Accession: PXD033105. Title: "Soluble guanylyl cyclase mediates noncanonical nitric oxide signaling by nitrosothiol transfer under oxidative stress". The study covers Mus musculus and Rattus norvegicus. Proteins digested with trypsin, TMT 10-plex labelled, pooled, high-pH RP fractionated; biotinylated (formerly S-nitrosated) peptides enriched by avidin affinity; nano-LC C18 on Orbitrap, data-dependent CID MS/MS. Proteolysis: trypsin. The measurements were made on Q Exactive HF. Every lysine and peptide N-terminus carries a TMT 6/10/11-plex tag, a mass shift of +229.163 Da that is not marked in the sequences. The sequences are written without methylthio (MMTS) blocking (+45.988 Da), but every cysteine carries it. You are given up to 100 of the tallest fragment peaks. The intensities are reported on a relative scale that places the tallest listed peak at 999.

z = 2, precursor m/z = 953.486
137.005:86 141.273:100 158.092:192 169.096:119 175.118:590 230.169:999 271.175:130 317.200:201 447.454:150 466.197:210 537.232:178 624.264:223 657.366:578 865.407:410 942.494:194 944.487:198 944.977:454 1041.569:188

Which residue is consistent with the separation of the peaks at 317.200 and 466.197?
That is a gap of 148.997, so it matches cysteine (C) with methylthio (MMTS) blocking (residue mass 148.997).

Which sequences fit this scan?
SCASQLVLGDNSPALR (confidence 99%)

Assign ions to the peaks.
158.092 [y(1)-NH3], 169.096 [internal PA], 175.118 [y(1)], 230.169 [intact tag], 271.175 [y(2)-NH3], 317.200 [b(1)], 466.197 [b(2)], 537.232 [b(3)], 624.264 [b(4)], 657.366 [y(6)], 865.407 [b(6)], 942.494 [y(9)], 944.487 [parent-H2O^2+], 944.977 [parent-NH3^2+], 1041.569 [y(10)]

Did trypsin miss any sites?
None present.

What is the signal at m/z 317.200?
Ion b(1) is the peak at m/z 317.200: the first residue (S), charge 1+.

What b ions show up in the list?
b1, b2, b3, b4 and b6.